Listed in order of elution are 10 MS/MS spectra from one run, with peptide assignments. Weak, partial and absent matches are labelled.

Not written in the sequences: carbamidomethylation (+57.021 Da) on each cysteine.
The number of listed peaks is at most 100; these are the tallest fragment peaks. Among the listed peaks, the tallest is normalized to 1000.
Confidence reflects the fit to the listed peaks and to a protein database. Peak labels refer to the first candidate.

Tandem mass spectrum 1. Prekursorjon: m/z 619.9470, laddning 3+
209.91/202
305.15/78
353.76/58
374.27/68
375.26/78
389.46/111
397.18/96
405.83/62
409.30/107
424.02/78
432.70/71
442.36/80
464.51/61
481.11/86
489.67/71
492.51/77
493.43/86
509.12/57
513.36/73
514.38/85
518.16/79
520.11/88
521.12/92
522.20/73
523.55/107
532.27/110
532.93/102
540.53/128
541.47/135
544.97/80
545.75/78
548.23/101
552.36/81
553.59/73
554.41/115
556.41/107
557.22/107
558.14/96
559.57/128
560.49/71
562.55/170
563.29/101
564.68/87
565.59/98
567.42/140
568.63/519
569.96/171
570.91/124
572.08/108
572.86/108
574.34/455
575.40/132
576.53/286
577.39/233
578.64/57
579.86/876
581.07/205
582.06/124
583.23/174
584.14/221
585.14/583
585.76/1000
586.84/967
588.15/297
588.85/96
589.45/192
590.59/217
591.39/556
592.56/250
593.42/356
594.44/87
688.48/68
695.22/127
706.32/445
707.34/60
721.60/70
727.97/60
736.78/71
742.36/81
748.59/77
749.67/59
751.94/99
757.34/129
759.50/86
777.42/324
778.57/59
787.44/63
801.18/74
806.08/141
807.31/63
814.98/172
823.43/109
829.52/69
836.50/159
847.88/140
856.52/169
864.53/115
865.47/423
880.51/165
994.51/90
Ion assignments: 305.15 (y3 +GTK) | 442.36 (y4 +H) | 706.32 (y6 +TY) | 353.76 (y6++) | 777.42 (y7 +A) | 864.53 (y8 +S) | 432.70 (y8++) | 518.16 (y10++ +GN) | 757.34 (y14++) | 814.98 (y15++ +D) | 865.47 (y16++ +T) | 823.43 (b7) | 880.51 (b8 +G) | 994.51 (b9 +N) | 541.47 (b10++ +S) | 806.08 (b15++ or y15-H2O++) | 856.52 (b16++ or y16-H2O++) | 707.34 (y6 13C) | 778.57 (y7 13C)
Suggested sequence: KTDYES[Formyl]AGNSATYHGTK - leaning

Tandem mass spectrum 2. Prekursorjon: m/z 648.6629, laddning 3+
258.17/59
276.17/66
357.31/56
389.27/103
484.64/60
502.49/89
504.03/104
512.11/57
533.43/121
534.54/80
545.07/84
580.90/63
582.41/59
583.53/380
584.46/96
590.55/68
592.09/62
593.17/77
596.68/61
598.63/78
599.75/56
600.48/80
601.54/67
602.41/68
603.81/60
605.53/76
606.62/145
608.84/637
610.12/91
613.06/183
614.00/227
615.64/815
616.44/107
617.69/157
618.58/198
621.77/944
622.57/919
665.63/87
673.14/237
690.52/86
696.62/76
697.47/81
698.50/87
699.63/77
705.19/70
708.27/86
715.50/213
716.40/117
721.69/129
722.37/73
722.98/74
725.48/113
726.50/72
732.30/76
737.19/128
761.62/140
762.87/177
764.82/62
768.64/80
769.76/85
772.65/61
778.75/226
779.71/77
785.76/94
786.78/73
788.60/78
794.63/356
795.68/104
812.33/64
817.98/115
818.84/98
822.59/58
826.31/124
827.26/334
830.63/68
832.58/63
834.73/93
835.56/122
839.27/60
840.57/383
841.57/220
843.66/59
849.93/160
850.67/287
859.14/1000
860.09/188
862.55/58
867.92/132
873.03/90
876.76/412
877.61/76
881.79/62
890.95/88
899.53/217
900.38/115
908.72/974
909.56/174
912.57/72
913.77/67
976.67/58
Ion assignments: 276.17 (y2 +EK) | 389.27 (y3 +L) | 502.49 (y4 +L) | 840.57 (y7 +D[Dehydrated]QI) | 673.14 (y11++) | 794.63 (y13++ +NE) | 859.14 (y14++ +E) | 908.72 (y15++ +V) | 357.31 (b3 +KVE) | 600.48 (b5 +NE) | 715.50 (b6 +D) | 862.55 (b7 +M[Oxidation]) | 976.67 (b8 +N) | 665.63 (b11++ +KD[Dehydrated]Q) | 778.75 (b13++ +IL) | 822.59 (y7-H2O) | 582.41 (b5-H2O) | 697.47 (b6-H2O) | 698.50 (b6-NH3) | 615.64 (y5 or y10++) | 899.53 (b15++ or y15-H2O++) | 716.40 (b6 13C) | 841.57 (y7 13C)
Suggested sequence: KVENEDM[Oxidation]NKD[Dehydrated]QILLEK - fairly confident
Theoretical neutral mass: 1942.9670 Da
Order taken from the database: N4-E5, D10-Q11, E15-K16

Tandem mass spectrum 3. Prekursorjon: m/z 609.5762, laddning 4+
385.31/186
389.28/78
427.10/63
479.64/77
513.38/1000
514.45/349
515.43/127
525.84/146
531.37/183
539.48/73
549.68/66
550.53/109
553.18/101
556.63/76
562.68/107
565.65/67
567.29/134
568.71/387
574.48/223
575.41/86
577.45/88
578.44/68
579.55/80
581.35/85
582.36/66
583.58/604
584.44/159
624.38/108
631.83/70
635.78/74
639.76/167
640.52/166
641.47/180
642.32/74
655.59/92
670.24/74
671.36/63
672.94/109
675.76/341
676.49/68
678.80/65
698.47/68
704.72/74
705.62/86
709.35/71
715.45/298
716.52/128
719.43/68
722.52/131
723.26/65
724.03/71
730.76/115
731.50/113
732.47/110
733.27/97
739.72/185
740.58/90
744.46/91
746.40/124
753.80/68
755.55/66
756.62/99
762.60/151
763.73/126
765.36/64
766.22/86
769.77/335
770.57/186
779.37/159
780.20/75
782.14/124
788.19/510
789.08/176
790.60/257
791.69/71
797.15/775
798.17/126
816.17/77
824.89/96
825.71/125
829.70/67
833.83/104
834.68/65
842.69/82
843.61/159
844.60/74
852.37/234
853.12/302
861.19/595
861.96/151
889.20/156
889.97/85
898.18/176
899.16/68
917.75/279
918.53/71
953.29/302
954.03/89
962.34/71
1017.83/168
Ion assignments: 513.38 (y4) | 641.47 (y5 +Q) | 583.58 (y10++) | 675.76 (y12++ +AL) | 797.15 (y14++ +S[Formyl]Q) | 861.19 (y15++ +Q) | 917.75 (y16++ +L) | 953.29 (y17++ +A) | 1017.83 (y18++ +E) | 531.37 (b5) | 715.45 (b7 +AL) | 790.60 (b15++) | 898.18 (b17++ +SQ) | 769.77 (y21+++ or y6) | 514.45 (y4 13C) | 642.32 (y5 13C) | 716.52 (b7 13C)
Suggested sequence: KAAMEALQS[Formyl]QALHATSQQPLRK - fairly confident
Theoretical neutral mass: 2434.2751 Da
Protein match: Septin-8 (Septin8, B0BNF1)
Residues: 402-423
Order taken from the database: K1-M4, S9-Q10, A11-L12, H13-T15, S16-Q17, P19-K22

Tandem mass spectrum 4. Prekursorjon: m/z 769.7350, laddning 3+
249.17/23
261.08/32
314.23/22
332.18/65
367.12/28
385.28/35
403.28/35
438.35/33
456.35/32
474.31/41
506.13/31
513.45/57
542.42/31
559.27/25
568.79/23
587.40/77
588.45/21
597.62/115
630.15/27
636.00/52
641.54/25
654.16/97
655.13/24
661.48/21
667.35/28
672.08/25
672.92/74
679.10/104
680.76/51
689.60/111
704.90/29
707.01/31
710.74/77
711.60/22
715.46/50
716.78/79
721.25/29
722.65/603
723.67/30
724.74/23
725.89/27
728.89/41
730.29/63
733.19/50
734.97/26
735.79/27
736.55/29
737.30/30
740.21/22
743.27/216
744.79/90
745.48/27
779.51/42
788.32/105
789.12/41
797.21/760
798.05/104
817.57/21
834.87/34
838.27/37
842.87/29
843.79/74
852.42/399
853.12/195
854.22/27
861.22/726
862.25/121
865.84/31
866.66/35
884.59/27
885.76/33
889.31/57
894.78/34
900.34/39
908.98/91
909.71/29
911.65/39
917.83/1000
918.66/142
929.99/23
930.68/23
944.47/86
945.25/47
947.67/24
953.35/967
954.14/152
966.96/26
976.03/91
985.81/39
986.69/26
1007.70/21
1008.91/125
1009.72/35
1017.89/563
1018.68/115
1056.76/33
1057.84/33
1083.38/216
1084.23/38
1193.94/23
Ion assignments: 513.45 (y4) | 641.54 (y5 +Q) | 884.59 (y7 +S[Formyl]Q) | 597.62 (y10++ +HAT) | 654.16 (y11++ +L) | 689.60 (y12++ +A) | 797.21 (y14++ +SQ) | 861.22 (y15++ +Q) | 917.83 (y16++ +L) | 953.35 (y17++ +A) | 1017.89 (y18++ +E) | 679.10 (y18+++) | 1083.38 (y19++ +M) | 722.65 (y19+++) | 403.28 (b4) | 474.31 (b5 +A) | 587.40 (b6 +L) | 744.79 (y13-H2O++ or y13-NH3++) | 788.32 (y14-H2O++ or y14-NH3++) | 908.98 (y16-NH3++ or y16-H2O++) | 944.47 (y17-NH3++ or y17-H2O++) | 1008.91 (y18-H2O++ or y18-NH3++) | 588.45 (b6 13C)
Suggested sequence: AAMEALQSQALHATS[Formyl]QQPLRK - leaning or AAMEALQSQALHAT[Formyl]SQQPLRK - doubtful
Positional isomers that this scan does not fully resolve.
Protein match: Septin-8 (Septin8, B0BNF1)
Residues: 403-423

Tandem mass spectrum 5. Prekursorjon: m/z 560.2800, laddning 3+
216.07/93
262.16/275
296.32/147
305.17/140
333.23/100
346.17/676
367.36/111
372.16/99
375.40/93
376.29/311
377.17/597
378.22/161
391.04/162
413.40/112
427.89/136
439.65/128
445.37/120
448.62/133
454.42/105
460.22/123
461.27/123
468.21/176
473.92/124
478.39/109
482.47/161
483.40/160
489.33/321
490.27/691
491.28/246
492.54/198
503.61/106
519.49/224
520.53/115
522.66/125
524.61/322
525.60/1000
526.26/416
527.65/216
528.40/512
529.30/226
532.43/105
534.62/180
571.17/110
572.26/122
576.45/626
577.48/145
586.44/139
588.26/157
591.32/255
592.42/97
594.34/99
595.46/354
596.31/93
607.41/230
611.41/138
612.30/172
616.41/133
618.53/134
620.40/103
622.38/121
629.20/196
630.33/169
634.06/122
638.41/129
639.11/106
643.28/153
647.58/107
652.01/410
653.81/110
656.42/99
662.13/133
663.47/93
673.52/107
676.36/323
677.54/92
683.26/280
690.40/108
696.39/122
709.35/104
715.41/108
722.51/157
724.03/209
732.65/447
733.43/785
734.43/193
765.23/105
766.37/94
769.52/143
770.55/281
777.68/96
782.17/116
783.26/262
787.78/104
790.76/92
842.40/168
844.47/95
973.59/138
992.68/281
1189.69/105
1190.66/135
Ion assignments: 262.16 (y2 +SR) | 377.17 (y3 +N[Deamidated]) | 490.27 (y4 +I) | 676.36 (y6 +DA) | 733.43 (y7 +G) | 448.62 (y8++ +Y) | 525.60 (y10++ +PG) | 576.45 (y11++ +T) | 634.06 (y12++ +D) | 683.26 (y13++ +V) | 732.65 (y14++ +V) | 528.40 (b5) | 473.92 (b9++) | 595.46 (b12++ +GDA) | 652.01 (b13++ +I) | 378.22 (y3 13C) | 491.28 (y4 13C) | 529.30 (b5 13C) | 677.54 (y6 13C) | 734.43 (y7 13C)
Suggested sequence: LTVVDTPGYGDAIN[Deamidated]SR - confident
Theoretical neutral mass: 1677.8210 Da
Order taken from the database: L1-T2, P7-G8, D11-A12, S15-R16

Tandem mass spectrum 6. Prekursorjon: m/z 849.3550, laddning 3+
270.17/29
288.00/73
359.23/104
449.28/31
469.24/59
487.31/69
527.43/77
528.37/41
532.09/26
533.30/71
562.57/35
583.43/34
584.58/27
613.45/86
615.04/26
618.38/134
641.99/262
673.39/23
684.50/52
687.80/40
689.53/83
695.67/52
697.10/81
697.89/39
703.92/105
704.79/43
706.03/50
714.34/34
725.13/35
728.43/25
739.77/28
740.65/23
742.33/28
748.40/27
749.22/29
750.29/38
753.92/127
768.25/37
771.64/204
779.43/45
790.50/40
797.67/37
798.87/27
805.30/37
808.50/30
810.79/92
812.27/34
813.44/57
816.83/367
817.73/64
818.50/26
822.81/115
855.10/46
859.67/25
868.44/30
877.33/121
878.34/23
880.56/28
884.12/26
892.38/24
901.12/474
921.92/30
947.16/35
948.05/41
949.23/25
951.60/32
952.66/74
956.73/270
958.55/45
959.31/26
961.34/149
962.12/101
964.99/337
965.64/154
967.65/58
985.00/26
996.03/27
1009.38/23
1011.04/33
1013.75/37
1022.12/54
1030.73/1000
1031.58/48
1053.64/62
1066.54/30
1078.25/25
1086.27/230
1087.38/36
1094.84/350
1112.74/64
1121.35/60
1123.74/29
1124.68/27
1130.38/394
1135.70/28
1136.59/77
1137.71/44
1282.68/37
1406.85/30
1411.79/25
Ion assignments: 449.28 (y4) | 952.66 (y9) | 1053.64 (y10 +T) | 613.45 (y12++ +GD) | 1282.68 (y13 +G) | 641.99 (y13++) | 706.03 (y14++ +Q) | 771.64 (y15++ +M) | 901.12 (y17++ +MQ) | 964.99 (y18++ +Q) | 1030.73 (y19++ +M) | 1094.84 (y20++ +Q) | 1130.38 (y21++ +A) | 753.92 (y21+++) | 359.23 (b3 +[Formyl]-MQA) | 487.31 (b4 +Q) | 618.38 (b5 +M) | 877.33 (b7 +QM) | 1136.59 (b9 +QM) | 810.79 (b22+++) | 697.10 (y14-H2O++) | 270.17 (b2-H2O) | 469.24 (b4-H2O) | 878.34 (b7 13C) | 1137.71 (b9 13C)
Suggested sequence: [Formyl]-MQAQMQMQMQGGDTDSSTLGHHV - fairly confident
Theoretical neutral mass: 2545.0454 Da
Protein match: Septin-2 (Septin2, Q91Y81)
Residues: 339-361
Order taken from the database: M1-Q2, G12-D13, D15-L19, G20-H22

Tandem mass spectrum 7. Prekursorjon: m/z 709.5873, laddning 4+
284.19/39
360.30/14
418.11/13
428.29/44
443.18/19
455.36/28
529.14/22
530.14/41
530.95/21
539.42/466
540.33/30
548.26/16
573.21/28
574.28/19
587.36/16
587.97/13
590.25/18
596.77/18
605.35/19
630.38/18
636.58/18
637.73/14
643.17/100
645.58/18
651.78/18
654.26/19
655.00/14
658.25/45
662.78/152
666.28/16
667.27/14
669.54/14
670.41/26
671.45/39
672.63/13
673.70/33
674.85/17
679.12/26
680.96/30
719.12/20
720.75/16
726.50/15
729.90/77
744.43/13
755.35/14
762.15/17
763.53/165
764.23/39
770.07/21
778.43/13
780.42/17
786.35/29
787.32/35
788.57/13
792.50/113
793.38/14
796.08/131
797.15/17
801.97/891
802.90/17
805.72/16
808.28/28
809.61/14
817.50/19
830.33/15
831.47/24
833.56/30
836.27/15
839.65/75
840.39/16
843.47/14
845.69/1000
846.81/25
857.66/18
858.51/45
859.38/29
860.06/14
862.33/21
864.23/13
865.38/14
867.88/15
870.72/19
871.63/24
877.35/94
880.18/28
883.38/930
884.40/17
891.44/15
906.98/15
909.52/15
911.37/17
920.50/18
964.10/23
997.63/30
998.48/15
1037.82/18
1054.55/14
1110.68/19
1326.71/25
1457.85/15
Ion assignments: 428.29 (y4) | 671.45 (y6 +NE) | 808.28 (y7 +H) | 539.42 (y10++ +PAT) | 719.12 (y13++ +ES[Formyl]D) | 792.50 (y14++ +F) | 643.17 (y17+++ +NTK) | 729.90 (y19+++ +LF) | 763.53 (y20+++ +T) | 801.97 (y21+++ +D) | 845.69 (y22+++ +M) | 883.38 (y23+++ +L) | 880.18 (b15++) | 877.35 (y23-H2O+++) | 284.19 (b3-H2O) | 530.14 (b5-H2O) | 796.08 (y21-H2O+++ or y21-NH3+++) | 672.63 (y6 13C)
Suggested sequence: STLMDTLFNTKFES[Formyl]DPATHNEPGVR - leaning or STLMDTLFNT[Formyl]KFESDPATHNEPGVR - doubtful
Positional isomers that this scan does not fully resolve.
Protein match: Septin-11 (Septin11, B3GNI6)
Residues: 55-79

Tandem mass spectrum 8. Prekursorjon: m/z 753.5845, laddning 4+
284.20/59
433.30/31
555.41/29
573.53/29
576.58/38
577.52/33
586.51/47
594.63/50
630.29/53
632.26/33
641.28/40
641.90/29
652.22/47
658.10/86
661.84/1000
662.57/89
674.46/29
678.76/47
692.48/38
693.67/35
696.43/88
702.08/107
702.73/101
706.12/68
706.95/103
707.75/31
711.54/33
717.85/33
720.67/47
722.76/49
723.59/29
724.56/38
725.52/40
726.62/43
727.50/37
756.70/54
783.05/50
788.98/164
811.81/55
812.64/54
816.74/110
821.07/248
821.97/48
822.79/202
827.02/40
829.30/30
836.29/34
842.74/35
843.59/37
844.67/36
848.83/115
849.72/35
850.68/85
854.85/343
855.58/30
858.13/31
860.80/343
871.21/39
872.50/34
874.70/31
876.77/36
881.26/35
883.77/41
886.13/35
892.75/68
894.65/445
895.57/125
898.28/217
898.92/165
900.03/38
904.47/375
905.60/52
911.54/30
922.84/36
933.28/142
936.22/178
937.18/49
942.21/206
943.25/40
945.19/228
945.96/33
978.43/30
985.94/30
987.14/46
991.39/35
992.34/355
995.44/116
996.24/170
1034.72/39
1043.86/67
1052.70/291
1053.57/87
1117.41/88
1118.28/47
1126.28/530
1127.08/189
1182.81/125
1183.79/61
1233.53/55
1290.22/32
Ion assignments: 829.30 (y6) | 821.07 (y13++) | 894.65 (y14++ +F) | 945.19 (y15++ +T) | 995.44 (y16++ +T) | 1052.70 (y17++ +N) | 702.08 (y17+++) | 1126.28 (y18++ +F) | 1182.81 (y19++ +L) | 788.98 (y19+++) | 822.79 (y20+++ +T) | 860.80 (y21+++ +N) | 904.47 (y22+++ +M) | 433.30 (b4) | 284.20 (b3-H2O)
Suggested sequence: STLMNTLFNTTFETEEAS[Formyl]HHEECVR - leaning

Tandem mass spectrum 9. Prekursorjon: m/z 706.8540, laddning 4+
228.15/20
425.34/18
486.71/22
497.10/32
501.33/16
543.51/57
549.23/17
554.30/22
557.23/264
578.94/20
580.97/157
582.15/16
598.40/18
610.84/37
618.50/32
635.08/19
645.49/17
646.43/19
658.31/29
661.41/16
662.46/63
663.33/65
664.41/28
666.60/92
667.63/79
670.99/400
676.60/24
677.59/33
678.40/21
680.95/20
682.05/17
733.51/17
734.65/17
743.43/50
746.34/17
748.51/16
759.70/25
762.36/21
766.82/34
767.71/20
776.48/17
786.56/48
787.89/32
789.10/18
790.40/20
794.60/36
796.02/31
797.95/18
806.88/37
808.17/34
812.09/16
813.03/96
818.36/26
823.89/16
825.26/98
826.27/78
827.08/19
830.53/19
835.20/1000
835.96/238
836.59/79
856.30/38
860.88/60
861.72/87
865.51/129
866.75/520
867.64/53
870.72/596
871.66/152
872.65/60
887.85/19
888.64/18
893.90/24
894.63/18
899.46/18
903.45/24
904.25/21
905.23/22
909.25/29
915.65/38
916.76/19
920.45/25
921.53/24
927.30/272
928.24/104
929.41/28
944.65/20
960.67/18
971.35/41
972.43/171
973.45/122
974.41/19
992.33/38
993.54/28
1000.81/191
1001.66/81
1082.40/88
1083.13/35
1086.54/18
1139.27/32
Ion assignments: 554.30 (y4) | 786.56 (y14++) | 835.20 (y15++ +P) | 557.23 (y15+++) | 870.72 (y16++ +A) | 580.97 (y16+++) | 927.30 (y17++ +I) | 1000.81 (y18++ +F) | 1082.40 (y19++ +Y) | 813.03 (y21+++ +CL) | 662.46 (b5) | 825.26 (b6 +Y) | 972.43 (b7 +F) | 670.99 (b11++) | 861.72 (y16-H2O++) | 973.45 (b7 13C)
Suggested sequence: VQ[Deamidated]CCLYFIAPSGHGLKPLDIEFMK - fairly confident
Theoretical neutral mass: 2823.3798 Da
Order taken from the database: V1-C3, C4-L5, G12-I20, E21-K24

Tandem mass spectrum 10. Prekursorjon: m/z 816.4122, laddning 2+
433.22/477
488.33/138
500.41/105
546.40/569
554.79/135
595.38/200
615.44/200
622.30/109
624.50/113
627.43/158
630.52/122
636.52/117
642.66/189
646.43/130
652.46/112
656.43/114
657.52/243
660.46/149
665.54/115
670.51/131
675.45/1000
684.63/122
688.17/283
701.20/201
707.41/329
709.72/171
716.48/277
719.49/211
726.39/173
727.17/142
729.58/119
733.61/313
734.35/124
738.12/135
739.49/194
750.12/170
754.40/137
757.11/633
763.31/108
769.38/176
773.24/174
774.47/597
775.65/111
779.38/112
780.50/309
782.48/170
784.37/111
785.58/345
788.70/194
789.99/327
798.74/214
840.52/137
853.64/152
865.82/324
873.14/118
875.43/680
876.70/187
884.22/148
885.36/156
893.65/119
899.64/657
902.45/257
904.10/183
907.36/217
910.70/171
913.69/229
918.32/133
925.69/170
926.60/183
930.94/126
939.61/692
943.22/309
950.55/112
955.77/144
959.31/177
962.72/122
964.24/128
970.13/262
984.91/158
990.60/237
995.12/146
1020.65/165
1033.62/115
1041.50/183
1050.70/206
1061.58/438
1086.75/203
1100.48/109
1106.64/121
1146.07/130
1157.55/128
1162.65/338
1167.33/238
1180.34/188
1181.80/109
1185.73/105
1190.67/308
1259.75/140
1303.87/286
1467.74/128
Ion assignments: 433.22 (y3 +EER) | 546.40 (y4 +I) | 675.45 (y5 +E) | 774.47 (y6 +V) | 875.43 (y7 +T) | 990.60 (y8 +S[Formyl]) | 1061.58 (y9 +A) | 1190.67 (y10 +E) | 1303.87 (y11 +I) | 1086.75 (b10) | 624.50 (b6-H2O) | 739.49 (b7-H2O) | 840.52 (b8-H2O) | 939.61 (b9-H2O) | 775.65 (y6 13C)
Suggested sequence: TVQIEAS[Formyl]TVEIEER - leaning

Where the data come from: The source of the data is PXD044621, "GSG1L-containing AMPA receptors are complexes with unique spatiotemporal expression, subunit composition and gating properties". The material is from Rattus norvegicus. The study characterises AMPA receptor complexes containing the auxiliary subunit GSG1L in rat brain. GSG1L-containing complexes were affinity purified from solubilized brain membranes of wild-type rats with three anti-GSG1L antibodies, with GSG1L knockout brain as negative control, and co-purified proteins were quantified by LC-MS/MS. Recorded for this sample: material: brain membranes; extract: affinity purified protein complexes, in-gel tryptic digest. For digestion, trypsin was used. These spectra were measured on LTQ Orbitrap Elite. MS2 resolution: low (0.5 m/z tolerance).